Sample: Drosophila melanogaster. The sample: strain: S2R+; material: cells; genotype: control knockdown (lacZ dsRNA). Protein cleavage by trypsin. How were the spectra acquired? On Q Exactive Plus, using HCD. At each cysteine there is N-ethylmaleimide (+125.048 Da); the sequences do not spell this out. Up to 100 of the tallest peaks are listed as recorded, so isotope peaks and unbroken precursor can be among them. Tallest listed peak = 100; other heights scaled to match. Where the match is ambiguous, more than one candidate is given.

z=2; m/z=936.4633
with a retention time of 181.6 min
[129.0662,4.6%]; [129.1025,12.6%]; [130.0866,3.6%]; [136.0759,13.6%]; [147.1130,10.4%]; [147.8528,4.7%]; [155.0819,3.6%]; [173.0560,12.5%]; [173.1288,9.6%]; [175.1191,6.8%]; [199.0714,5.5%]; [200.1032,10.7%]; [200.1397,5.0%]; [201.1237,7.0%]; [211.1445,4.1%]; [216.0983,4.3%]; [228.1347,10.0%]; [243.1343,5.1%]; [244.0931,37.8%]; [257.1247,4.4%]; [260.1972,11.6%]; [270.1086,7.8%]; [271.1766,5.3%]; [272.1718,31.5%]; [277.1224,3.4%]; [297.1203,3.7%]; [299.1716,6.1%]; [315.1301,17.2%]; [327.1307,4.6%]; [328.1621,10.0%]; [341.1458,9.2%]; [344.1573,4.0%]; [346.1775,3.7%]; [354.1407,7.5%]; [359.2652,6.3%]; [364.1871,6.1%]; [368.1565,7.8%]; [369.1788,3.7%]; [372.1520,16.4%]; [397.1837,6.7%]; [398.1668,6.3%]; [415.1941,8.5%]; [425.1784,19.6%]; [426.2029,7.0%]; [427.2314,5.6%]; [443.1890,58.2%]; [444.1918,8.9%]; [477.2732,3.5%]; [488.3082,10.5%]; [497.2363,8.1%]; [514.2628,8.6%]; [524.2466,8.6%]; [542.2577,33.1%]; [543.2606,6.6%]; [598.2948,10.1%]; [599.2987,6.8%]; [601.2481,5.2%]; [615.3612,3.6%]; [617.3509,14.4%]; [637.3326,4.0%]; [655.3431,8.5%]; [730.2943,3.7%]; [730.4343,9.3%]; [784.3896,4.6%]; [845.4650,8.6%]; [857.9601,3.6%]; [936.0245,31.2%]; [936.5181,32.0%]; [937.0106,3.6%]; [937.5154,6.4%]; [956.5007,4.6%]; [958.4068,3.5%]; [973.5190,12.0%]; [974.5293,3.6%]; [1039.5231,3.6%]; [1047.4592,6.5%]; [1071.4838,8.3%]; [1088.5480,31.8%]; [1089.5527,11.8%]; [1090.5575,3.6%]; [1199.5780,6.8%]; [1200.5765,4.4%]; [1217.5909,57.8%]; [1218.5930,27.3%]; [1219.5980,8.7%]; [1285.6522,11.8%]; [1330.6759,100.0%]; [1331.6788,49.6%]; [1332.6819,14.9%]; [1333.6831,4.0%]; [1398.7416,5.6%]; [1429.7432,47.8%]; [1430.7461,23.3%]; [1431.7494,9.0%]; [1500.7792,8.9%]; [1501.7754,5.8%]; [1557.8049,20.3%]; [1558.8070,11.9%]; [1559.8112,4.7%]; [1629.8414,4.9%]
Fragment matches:
- y1+, 147.1130
- y2+, 260.1972
- y3+, 359.2652
- y4+, 488.3082
- y5+, 617.3509
- y6+, 730.4343
- y7+, 845.4650
- y8+, 973.5190
- y9+, 1088.5480
- y10+, 1217.5909
- y11+, 1330.6759
- y12+, 1429.7432
- y13+, 1500.7792
- y14+, 1557.8049
- b2+, 173.0560
- b3+, 244.0931
- b4+, 315.1301
- b5+, 372.1520
- b6+, 443.1890
- b7+, 542.2577
- b8+, 655.3431
- b9+, 784.3896
- y1-H2O+, 129.1025
- y1-NH3+, 130.0866
- y8-NH3+, 956.5007
- y10-H2O+, 1199.5780
- b4-H2O+, 297.1203
- b5-H2O+, 354.1407
- b6-H2O+, 425.1784
- b7-H2O+, 524.2466
- b8-H2O+, 637.3326
- a3+, 216.0983
- a5+, 344.1573
- a6+, 415.1941
- a7+, 514.2628
- internal GA, 129.0662
- internal GAA, 200.1032
- internal GAV, 228.1347
- internal LE, 243.1343
- internal GAAG, 257.1247
- internal AGAV, 299.1716
- b6+ iso1, 444.1918
- b7+ iso1, 543.2606
- y8+ iso1, 974.5293
- y9+ iso1, 1089.5527
- y9+ iso2, 1090.5575
- y10-H2O+ iso1, 1200.5765
- y10+ iso1, 1218.5930
- y10+ iso2, 1219.5980
- y11+ iso1, 1331.6788
- y11+ iso2, 1332.6819
- y11+ iso3, 1333.6831
- y12+ iso1, 1430.7461
- y12+ iso2, 1431.7494
- y13+ iso1, 1501.7754
- y14+ iso1, 1558.8070
- y14+ iso2, 1559.8112
Candidate sequences:
* DGAAGAVLEDQDIEEVLK | very strong
Modifications: none | Molecular formula: C79H130N20O32 | Precursor mass error: -2.1 ppm | Matched intensity: 72% | Precursor neutral mass: 1870.912 Da